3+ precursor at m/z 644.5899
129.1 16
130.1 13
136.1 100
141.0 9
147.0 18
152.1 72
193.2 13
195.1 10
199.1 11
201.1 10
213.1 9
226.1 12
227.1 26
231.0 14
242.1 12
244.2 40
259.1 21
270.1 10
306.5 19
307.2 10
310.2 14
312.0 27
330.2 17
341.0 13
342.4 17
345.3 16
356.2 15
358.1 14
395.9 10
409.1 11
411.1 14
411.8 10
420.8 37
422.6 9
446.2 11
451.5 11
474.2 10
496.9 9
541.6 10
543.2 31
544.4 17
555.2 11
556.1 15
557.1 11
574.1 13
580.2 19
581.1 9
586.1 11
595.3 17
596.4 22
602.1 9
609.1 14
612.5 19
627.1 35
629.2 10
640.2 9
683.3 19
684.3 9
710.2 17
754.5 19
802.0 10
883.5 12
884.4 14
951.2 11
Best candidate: EEVAS[Phospho]EPEEAAS[Phospho]PTTPK
Reliability: secure
Chemical formula: C74H120N18O38P2
Calculated monoisotopic mass: 1930.7486 Da
Error: -0.4 ppm
Share of listed intensity explained: 29%
Backbone bonds with an ion: 9 of 16
Species: Mus musculus
Precursor neutral mass: 1930.748 Da
Assigned peaks:
129.1 16 y1-18
130.1 13 ?
136.1 100 ?
141.0 9 ?
147.0 18 y1
152.1 72 ?
193.2 13 ?
195.1 10 ?
199.1 11 ?
201.1 10 ?
213.1 9 ?
226.1 12 y2-18
227.1 26 y2-17
231.0 14 a2
242.1 12 ?
244.2 40 y2
259.1 21 b2
270.1 10 ?
306.5 19 ?
307.2 10 ?
310.2 14 ?
312.0 27 ?
330.2 17 a3
341.0 13 ?
342.4 17 ?
345.3 16 y3
356.2 15 ?
358.1 14 b3
395.9 10 ?
409.1 11 ?
411.1 14 ?
411.8 10 ?
420.8 37 ?
422.6 9 ?
446.2 11 y4
451.5 11 ?
474.2 10 ?
496.9 9 ?
541.6 10 ?
543.2 31 y5
544.4 17 ?
555.2 11 ?
556.1 15 ?
557.1 11 ?
574.1 13 ?
580.2 19 ?
581.1 9 ?
586.1 11 ?
595.3 17 ?
596.4 22 ?
602.1 9 ?
609.1 14 ?
612.5 19 ?
627.1 35 b6-98
629.2 10 ?
640.2 9 ?
683.3 19 y7-98
684.3 9 y7-98 13C
710.2 17 y6
754.5 19 ?
802.0 10 ?
883.5 12 ?
884.4 14 ?
951.2 11 b8

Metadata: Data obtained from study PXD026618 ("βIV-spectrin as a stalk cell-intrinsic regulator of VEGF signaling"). The sample derives from Mus musculus. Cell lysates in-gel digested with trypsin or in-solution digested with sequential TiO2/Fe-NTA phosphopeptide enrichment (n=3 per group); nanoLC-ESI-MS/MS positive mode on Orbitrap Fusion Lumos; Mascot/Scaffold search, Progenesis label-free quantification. Sample conditions: material: endothelial cells; extract: phosphopeptide enrichment, TiO2. The spectra were recorded on Orbitrap Fusion Lumos. Expect fragment mass errors of up to 0.5 m/z.